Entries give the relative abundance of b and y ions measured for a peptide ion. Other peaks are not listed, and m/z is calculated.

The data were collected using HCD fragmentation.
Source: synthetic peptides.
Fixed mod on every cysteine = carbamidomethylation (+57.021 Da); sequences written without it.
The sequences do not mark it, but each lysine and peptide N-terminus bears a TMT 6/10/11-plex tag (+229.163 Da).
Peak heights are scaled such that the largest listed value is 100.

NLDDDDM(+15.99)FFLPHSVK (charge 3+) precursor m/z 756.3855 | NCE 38
344.213 15 b1
350.221 37 y4 2+
376.276 53 y1
398.748 23 y5 2+
455.290 3 y6 2+
457.297 14 b2
475.344 34 y2
562.376 100 y3
572.324 26 b3
687.351 22 b4
699.435 35 y4
796.488 88 y5
802.378 24 b5
909.572 6 y6
917.405 76 b6
1064.440 32 b7
1211.509 14 b8
1358.577 6 b9
1471.661 2 b10

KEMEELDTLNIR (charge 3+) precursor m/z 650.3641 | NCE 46
175.119 87 y1
288.203 14 y2
294.218 8 b1 2+
358.739 36 b2 2+
402.246 10 y3
424.259 16 b3 2+
488.781 36 b4 2+
515.330 9 y4
553.302 58 b5 2+
587.428 6 b1
609.844 16 b6 2+
616.378 73 y5
667.357 100 b7 2+
716.471 7 b2
717.881 8 b8 2+
731.405 13 y6
844.489 9 y7
847.511 2 b3
973.531 7 y8
976.554 4 b4
1102.574 3 y9
1105.596 7 b5
1233.614 6 y10
1333.707 5 b7
1362.657 5 y11

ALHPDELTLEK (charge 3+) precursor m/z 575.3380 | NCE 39
276.179 19 b3 2+
301.207 26 b1
324.705 3 b4 2+
376.276 44 y1
382.219 100 b5 2+
414.291 75 b2
446.740 78 b6 2+
503.282 13 b7 2+
505.318 50 y2
551.350 72 b3
553.806 2 b8 2+
618.402 31 y3
719.450 32 y4
763.430 3 b5
832.534 7 y5
892.473 2 b6
961.577 3 y6
1076.604 2 y7

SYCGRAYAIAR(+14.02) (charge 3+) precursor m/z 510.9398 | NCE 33
189.135 100 y1
260.172 11 y2
317.202 6 b1
373.256 21 y3
417.751 2 y7 2+
427.213 54 b5 2+
444.293 54 y4
446.262 6 y8 2+
462.732 8 b6 2+
480.266 24 b2
526.277 7 y9 2+
544.263 13 b7 2+
579.782 35 b8 2+
607.356 40 y5
607.809 11 y10 2+
636.324 55 b9 2+
640.296 16 b3
671.842 65 b10 2+
678.393 41 y6
697.318 10 b4

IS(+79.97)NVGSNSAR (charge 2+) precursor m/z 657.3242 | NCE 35
175.119 100 y1
246.156 8 y2
333.188 29 y3
343.254 34 b1
447.231 5 y4
534.263 4 y5
591.284 29 y6
690.353 12 y7
723.364 10 b4
780.385 3 b5
804.396 24 y8
981.460 3 b7
1139.530 5 b9

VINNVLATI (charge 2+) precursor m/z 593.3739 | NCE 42
132.102 7 y1
233.150 16 y2
329.239 23 b1
442.323 16 b2
556.366 34 b3
670.409 100 b4
769.477 31 b5
882.561 7 b6
953.598 2 b7

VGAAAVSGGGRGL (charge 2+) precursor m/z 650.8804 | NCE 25
189.123 5 y2
329.239 58 b1
386.260 14 b2
457.297 19 b3
516.289 7 y6
528.334 22 b4
556.822 81 b11 2+
585.333 9 b12 2+
599.371 24 b5
603.321 24 y7
698.440 46 b6
702.389 13 y8
773.426 19 y9
785.472 15 b7
842.493 9 b8
844.464 23 y10
915.501 10 y11
956.536 9 b10
972.522 100 y12

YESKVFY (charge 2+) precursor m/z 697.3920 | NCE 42
182.081 5 y1
329.150 5 y2
393.234 68 b1
483.787 53 b4 2+
522.276 100 b2
533.321 19 b5 2+
606.855 8 b6 2+
609.308 49 b3
785.476 17 y4
872.508 18 y5
966.566 3 b4
1001.551 17 y6

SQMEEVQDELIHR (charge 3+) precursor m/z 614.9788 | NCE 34
175.119 28 y1
312.178 22 y2
317.202 3 b1
391.711 3 y6 2+
425.262 20 y3
445.261 39 b2
455.741 4 y7 2+
505.275 3 y8 2+
538.346 21 y4
576.301 43 b3
667.389 29 y5
705.344 41 b4
782.416 55 y6
834.386 100 b5
910.474 46 y7
933.455 26 b6
1009.543 9 y8
1176.540 6 b8

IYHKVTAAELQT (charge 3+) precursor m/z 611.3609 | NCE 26
120.066 10 y1
248.124 19 y2
361.208 4 y3
500.821 6 b4 2+
506.318 1 b2
550.355 12 b5 2+
600.879 11 b6 2+
636.397 12 b7 2+
671.916 25 b8 2+
736.437 100 b9 2+
792.979 69 b10 2+
857.009 11 b11 2+

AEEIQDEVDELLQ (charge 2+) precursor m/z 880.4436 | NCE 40
147.076 62 y1
260.160 31 y2
301.207 14 b1
430.250 25 b2
559.292 100 b3
672.377 79 b4
800.435 50 b5
915.462 63 b6
1044.505 39 b7
1258.600 19 b9
1387.643 12 b10

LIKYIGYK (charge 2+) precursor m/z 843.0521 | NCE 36
343.254 80 b1
376.276 62 y1
456.338 52 b2
488.833 11 b4 2+
539.339 26 y2
545.375 10 b5 2+
573.886 8 b6 2+
596.361 100 y3
615.387 24 y6 2+
655.418 6 b7 2+
671.929 41 y7 2+
709.445 55 y4
813.596 88 b3
872.508 74 y5
976.660 81 b4
1089.744 67 b5
1146.765 27 b6
1229.766 50 y6
1309.828 24 b7
1342.850 34 y7